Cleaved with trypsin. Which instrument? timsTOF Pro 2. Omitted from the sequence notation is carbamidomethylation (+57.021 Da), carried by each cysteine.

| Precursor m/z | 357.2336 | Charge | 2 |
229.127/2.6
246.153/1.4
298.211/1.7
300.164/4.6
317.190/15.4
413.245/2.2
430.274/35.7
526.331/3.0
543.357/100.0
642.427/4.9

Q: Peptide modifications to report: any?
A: None to report.

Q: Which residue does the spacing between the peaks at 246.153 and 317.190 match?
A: The separation is 71.037, consistent with alanine (A) at residue mass 71.037.

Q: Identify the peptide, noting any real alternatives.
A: AVLIAAR (confidence 99%)

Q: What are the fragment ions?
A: y2-NH3 at 229.127, y2 at 246.153, internal LIA at 298.211, y3-NH3 at 300.164, y3 at 317.190, y4-NH3 at 413.245, y4 at 430.274, y5-NH3 at 526.331, y5 at 543.357, y6 at 642.427

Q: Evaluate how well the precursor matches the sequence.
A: The calculated m/z is 357.2371, so the error is -9.7 ppm.

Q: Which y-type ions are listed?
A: y2, y3, y4, y5 and y6.

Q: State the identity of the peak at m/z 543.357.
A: The peak at m/z 543.357 comes from y5, that is, the last 5 residues (LIAAR), charge 1+.

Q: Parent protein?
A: Major tail protein (19, Q9B0A2), residues 7 to 13.